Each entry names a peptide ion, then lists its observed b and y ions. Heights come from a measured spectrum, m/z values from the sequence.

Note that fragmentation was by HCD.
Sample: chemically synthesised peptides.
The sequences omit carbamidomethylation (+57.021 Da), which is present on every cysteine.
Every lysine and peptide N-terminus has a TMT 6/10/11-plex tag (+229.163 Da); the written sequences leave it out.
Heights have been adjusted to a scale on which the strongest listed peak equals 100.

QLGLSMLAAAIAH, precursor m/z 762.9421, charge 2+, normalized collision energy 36
(1369.807, 5) <b12>
(1298.770, 8) <b11>
(1185.686, 29) <b10>
(1114.649, 25) <b9>
(1043.612, 24) <b8>
(972.575, 25) <b7>
(859.491, 46) <b6>
(728.450, 23) <b5>
(666.393, 1) <y7>
(641.418, 15) <b4>
(553.309, 2) <y6>
(528.334, 8) <b3>
(482.272, 3) <y5>
(471.313, 10) <b2>
(411.235, 5) <y4>
(358.229, 13) <b1>
(340.198, 9) <y3>
(227.114, 52) <y2>
(156.077, 100) <y1>

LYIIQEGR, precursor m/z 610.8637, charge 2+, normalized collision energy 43
(989.587, 2) <b6>
(878.473, 19) <y7>
(860.544, 6) <b5>
(732.486, 19) <b4>
(715.410, 10) <y6>
(619.402, 62) <b3>
(602.326, 13) <y5>
(506.318, 82) <b2>
(489.242, 9) <y4>
(361.183, 11) <y3>
(343.254, 71) <b1>
(232.140, 100) <y2>
(175.119, 47) <y1>

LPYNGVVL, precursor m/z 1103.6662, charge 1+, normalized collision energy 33
(972.572, 23) <b7>
(873.503, 46) <b6>
(774.435, 32) <b5>
(761.419, 24) <y7>
(717.413, 22) <b4>
(603.370, 16) <b3>
(440.307, 9) <b2>
(343.254, 100) <b1>
(231.170, 2) <y2>

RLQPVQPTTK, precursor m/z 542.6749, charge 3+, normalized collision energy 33
(951.594, 15) <b6>
(823.535, 10) <b5>
(803.482, 10) <y5>
(675.424, 79) <y4>
(627.414, 28) <b3>
(578.371, 16) <y3>
(575.351, 7) <b8 2+>
(524.827, 7) <b7 2+>
(499.355, 3) <b2>
(477.323, 23) <y2>
(476.301, 100) <b6 2+>
(412.271, 34) <b5 2+>
(386.271, 3) <b1>
(376.276, 21) <y1>
(362.737, 11) <b4 2+>
(338.216, 23) <y4 2+>
(314.211, 20) <b3 2+>

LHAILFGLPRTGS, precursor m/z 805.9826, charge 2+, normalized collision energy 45
(1268.711, 15) <y12>
(1131.652, 18) <y11>
(1060.615, 17) <y10>
(981.608, 7) <b7>
(947.531, 17) <y9>
(924.587, 5) <b6>
(834.447, 15) <y8>
(777.518, 16) <b5>
(753.461, 4) <b12 2+>
(687.378, 16) <y7>
(664.434, 39) <b4>
(630.357, 6) <y6>
(551.350, 91) <b3>
(517.273, 28) <y5>
(491.308, 3) <b7 2+>
(480.313, 80) <b2>
(420.220, 4) <y4>
(343.254, 100) <b1>
(264.119, 3) <y3>
(163.071, 2) <y2>

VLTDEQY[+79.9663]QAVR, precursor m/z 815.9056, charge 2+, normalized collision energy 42
(1456.692, 4) <b10>
(1357.624, 2) <b9>
(1302.573, 7) <y10>
(1286.587, 3) <b8>
(1189.489, 7) <y9>
(1158.528, 4) <b7>
(1088.441, 4) <y8>
(973.414, 9) <y7>
(915.498, 23) <b6>
(844.371, 5) <y6>
(787.440, 22) <b5>
(716.313, 4) <y5>
(658.397, 52) <b4>
(543.370, 16) <b3>
(473.283, 9) <y4>
(442.323, 40) <b2>
(345.224, 18) <y3>
(329.239, 99) <b1>
(274.187, 20) <y2>
(175.119, 100) <y1>

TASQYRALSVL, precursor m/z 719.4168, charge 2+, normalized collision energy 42
(1107.616, 20) <y10>
(1036.579, 13) <y9>
(949.547, 6) <y8>
(821.488, 7) <y7>
(780.409, 27) <b5>
(658.425, 4) <y6>
(653.869, 5) <b10 2+>
(617.346, 100) <b4>
(604.335, 24) <b9 2+>
(560.819, 9) <b8 2+>
(504.277, 12) <b7 2+>
(489.287, 32) <b3>
(468.759, 36) <b6 2+>
(431.286, 4) <y4>
(402.255, 30) <b2>
(331.218, 38) <b1>
(231.170, 17) <y2>
(132.102, 8) <y1>

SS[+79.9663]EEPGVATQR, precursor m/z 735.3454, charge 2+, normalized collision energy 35
(1066.466, 6) <b8>
(995.428, 9) <b7>
(986.490, 26) <y9>
(896.360, 5) <b6>
(857.448, 20) <y8>
(742.286, 38) <b4>
(728.405, 100) <y7>
(631.352, 4) <y6>
(613.243, 6) <b3>
(574.331, 4) <y5>
(484.201, 6) <b2>
(475.262, 10) <y4>
(404.225, 11) <y3>
(317.202, 26) <b1>
(303.178, 7) <y2>
(175.119, 42) <y1>

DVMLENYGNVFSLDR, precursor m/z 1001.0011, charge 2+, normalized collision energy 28
(1826.883, 1) <b14>
(1656.805, 3) <y14>
(1557.737, 4) <y13>
(1511.740, 2) <b11>
(1426.696, 7) <y12>
(1364.672, 5) <b10>
(1313.612, 11) <y11>
(1265.603, 4) <b9>
(1184.569, 13) <y10>
(1151.560, 3) <b8>
(1094.539, 10) <b7>
(1070.526, 7) <y9>
(931.476, 16) <b6>
(907.463, 15) <y8>
(850.442, 4) <y7>
(817.433, 31) <b5>
(736.399, 5) <y6>
(688.390, 28) <b4>
(637.330, 12) <y5>
(575.306, 44) <b3>
(490.262, 11) <y4>
(444.266, 47) <b2>
(403.230, 4) <y3>
(345.197, 59) <b1>
(290.146, 7) <y2>
(175.119, 100) <y1>

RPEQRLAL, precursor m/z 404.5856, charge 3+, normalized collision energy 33
(826.478, 59) <y7>
(729.425, 15) <y6>
(600.383, 56) <y5>
(472.324, 15) <y4>
(448.767, 22) <b5 2+>
(413.743, 19) <y7 2+>
(370.716, 44) <b4 2+>
(306.687, 59) <b3 2+>
(203.139, 44) <y2>
(193.639, 59) <b1 2+>
(132.102, 100) <y1>